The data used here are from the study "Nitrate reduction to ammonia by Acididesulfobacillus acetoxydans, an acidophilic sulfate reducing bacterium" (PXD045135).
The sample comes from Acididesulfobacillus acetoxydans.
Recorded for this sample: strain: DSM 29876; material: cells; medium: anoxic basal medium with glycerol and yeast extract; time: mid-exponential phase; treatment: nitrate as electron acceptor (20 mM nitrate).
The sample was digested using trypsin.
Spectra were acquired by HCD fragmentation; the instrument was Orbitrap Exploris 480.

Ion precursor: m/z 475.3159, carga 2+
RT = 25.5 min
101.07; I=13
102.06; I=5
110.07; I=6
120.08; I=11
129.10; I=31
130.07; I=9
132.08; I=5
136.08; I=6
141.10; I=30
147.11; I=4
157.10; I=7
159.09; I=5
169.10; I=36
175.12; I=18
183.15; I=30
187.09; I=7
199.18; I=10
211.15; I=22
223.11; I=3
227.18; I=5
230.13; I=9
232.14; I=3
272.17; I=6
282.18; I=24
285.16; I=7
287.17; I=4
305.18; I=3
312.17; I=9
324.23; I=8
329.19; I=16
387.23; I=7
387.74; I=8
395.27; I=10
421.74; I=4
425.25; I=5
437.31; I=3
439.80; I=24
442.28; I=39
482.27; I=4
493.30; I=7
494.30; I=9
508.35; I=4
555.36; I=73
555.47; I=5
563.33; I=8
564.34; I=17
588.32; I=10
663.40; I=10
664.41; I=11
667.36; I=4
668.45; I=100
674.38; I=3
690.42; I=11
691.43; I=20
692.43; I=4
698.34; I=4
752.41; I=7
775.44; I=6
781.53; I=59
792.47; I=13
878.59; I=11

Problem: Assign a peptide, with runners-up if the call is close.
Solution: APIILIGPR (confidence 0.99)

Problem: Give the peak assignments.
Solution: {"a2": 141.10, "b2": 169.10, "y1": 175.12, "internal PI-28": 183.15, "internal II-28": 199.18, "internal PI": 211.15, "internal II": 227.18, "y2": 272.17, "b3": 282.18, "y3-17": 312.17, "y3": 329.19, "b4": 395.27, "y4-17": 425.25, "internal PIIL": 437.31, "y8^2": 439.80, "y4": 442.28, "b5": 508.35, "y5": 555.36, "y6": 668.45, "y7": 781.53, "y8": 878.59}

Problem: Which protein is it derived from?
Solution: Cell wall binding repeat 2 (DEACI_0222, A0A8S0XA93), residues 82 to 90.